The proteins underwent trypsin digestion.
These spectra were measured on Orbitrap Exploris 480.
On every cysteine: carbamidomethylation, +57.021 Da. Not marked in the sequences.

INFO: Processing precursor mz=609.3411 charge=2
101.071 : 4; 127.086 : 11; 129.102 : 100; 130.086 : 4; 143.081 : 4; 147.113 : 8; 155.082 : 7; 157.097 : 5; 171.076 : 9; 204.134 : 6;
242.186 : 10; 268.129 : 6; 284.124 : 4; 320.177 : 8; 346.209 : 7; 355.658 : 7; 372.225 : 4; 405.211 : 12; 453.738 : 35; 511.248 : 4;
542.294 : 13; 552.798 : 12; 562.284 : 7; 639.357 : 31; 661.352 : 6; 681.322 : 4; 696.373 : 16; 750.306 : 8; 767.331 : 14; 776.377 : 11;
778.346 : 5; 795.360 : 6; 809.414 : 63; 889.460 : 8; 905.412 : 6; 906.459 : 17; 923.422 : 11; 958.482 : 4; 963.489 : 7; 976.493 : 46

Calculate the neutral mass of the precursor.
1216.668 Da, obtained as 2 × (m/z − 1.00728).

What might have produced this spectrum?
#1 IKSIDVSEAQK [very high]

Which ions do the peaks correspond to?
* 147.113 = y1
* 346.209 = y3
* 562.284 = y5
* 661.352 = y6
* 776.377 = y7
* 889.460 = y8
* 976.493 = y9
* 552.798 = y10 2+
* 242.186 = b2
* 129.102 = y1-H2O
* 130.086 = y1-NH3
* 958.482 = y9-H2O
* 101.071 = immonium Q

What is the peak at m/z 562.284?
The peak at m/z 562.284 is y5: the last 5 residues (SEAQK), charge 1+.

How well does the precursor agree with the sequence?
Error +1.1 ppm vs. calculated m/z 609.3404.

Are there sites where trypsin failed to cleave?
1 missed, following K2.